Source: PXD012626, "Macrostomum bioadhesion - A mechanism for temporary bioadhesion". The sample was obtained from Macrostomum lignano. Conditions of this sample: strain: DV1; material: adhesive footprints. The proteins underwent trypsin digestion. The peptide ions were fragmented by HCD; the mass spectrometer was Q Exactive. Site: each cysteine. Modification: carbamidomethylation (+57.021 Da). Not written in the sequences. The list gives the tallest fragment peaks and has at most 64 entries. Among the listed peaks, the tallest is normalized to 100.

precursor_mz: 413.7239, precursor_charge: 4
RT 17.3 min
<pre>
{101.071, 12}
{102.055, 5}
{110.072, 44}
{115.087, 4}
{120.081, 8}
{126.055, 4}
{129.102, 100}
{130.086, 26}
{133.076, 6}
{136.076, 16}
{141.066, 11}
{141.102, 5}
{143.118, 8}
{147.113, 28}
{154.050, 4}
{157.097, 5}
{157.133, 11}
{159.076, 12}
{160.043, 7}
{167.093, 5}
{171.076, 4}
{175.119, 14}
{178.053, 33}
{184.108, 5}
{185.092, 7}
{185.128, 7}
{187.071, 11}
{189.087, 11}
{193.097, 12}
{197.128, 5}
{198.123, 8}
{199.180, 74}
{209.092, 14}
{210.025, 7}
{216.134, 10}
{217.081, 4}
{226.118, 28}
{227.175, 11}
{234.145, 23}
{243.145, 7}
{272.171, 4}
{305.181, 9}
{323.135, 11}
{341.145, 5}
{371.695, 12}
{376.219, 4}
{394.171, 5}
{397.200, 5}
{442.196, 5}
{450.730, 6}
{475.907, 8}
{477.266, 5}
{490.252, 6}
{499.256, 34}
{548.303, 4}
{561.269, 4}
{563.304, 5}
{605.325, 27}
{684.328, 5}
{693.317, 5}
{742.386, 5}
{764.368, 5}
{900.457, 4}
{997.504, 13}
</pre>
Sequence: LIADNKPSAHGATAASK
How sure: high
PTMs: none
Elemental formula: C70H118N22O24
Calculated monoisotopic mass: 1650.8689 Da
Precursor mass error: -1.5 ppm
Share of listed intensity explained: 65%
Bonds covered: 12 of 16
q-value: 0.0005
Observed mass: 1650.866 Da
Stretches of unproven order: A3-N5, S8-A9
Assigned peaks:
147.113	y1+ +K
234.145	y2+ +S
305.181	y3+ +A
376.219	y4+ +A
477.266	y5+ +T
548.303	y6+ +A
605.325	y7+ +G
742.386	y8+ +H
371.695	y8++
900.457	y10+ +SA
450.730	y10++
997.504	y11+ +P
499.256	y11++
563.304	y12++ +K
475.907	y15+++ +ADN
227.175	b2+ +LI
129.102	y1-H2O+
130.086	y1-NH3+
216.134	y2-H2O+
490.252	y11-H2O++
199.180	a2+
141.066	int SA-H2O
157.097	int PS-CO
157.133	int IA-CO
159.076	int SA
185.092	int PS
185.128	int IA
187.071	int AD
243.145	int NK
110.072	Imm-H